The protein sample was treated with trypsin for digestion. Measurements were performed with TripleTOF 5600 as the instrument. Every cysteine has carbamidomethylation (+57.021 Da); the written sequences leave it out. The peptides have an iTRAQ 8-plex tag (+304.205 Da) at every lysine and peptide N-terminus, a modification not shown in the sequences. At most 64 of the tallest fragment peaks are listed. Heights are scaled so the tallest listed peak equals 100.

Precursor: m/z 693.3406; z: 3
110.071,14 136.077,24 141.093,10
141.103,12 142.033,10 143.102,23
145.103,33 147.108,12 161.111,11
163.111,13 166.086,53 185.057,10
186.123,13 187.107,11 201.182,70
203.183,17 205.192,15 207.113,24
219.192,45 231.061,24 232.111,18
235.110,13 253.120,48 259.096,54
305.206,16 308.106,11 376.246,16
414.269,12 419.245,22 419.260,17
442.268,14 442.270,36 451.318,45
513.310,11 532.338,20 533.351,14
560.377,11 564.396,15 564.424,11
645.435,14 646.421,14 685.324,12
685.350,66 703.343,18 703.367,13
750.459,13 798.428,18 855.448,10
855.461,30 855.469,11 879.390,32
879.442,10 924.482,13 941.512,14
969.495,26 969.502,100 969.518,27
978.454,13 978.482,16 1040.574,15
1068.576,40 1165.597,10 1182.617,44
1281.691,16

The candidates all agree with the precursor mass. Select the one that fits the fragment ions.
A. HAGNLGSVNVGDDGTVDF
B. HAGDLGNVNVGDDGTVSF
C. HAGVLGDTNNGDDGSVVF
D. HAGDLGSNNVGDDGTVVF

Option B. The counts of b and y ions that match are 5 for A, 11 for B, 3 for C and 6 for D.

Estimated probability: 99%
Fragment assignments:
| m/z | ion |
|---|---|
| 110.071 | H immonium |
| 166.086 | y1 |
| 235.110 | y2-H2O |
| 253.120 | y2 |
| 414.269 | a1 |
| 442.270 | b1 |
| 513.310 | b2 |
| 685.350 | b4 |
| 798.428 | b5 |
| 855.461 | b6 |
| 941.512 | a7 |
| 969.502 | b7 |
| 1040.574 | a8 |
| 1068.576 | b8 |
| 1165.597 | b9-NH3 |
| 1182.617 | b9 |
| 1281.691 | b10 |